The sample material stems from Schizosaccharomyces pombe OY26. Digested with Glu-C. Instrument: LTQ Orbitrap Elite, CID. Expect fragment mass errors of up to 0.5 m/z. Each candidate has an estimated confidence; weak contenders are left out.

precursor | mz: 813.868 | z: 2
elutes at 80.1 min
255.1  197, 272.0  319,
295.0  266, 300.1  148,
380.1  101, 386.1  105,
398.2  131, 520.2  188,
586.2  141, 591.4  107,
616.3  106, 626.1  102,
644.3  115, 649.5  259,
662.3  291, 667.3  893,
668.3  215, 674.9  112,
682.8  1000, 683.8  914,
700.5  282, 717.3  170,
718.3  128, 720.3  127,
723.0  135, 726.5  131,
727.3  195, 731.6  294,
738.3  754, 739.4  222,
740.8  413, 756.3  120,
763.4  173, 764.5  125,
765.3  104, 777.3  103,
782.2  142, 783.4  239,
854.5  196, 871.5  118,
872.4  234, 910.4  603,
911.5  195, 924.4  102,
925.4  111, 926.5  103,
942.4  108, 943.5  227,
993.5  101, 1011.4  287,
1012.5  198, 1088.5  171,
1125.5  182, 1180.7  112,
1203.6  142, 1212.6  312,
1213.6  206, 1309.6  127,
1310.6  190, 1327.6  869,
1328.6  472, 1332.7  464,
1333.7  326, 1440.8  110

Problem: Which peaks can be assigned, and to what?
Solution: y2 +FE = 295.0, y5 +KDE = 667.3, y6 +A = 738.3, y8 +TA = 910.4, y9 +T = 1011.4, y10 +N = 1125.5, y11 +S = 1212.6, y12 +D = 1327.6, b2 +WL = 300.1, b5 +DSN = 616.3, b6 +T = 717.3, b10 = 1088.5, b11 +D = 1203.6, b12 +E = 1332.7, y6-H2O = 720.3, y9-H2O = 993.5, y12-H2O = 1309.6, y12-NH3 = 1310.6, b8-H2O = 871.5, b8-NH3 = 872.4, b9-H2O = 942.4, b9-NH3 = 943.5, y5 13C = 668.3, y6 13C = 739.4, y8 13C = 911.5, y9 13C = 1012.5, y11 13C = 1213.6, y12 13C = 1328.6, b12 13C = 1333.7

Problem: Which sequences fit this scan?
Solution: WLDSNTTAAKDEFE
Est. probability: 99%
Next best: none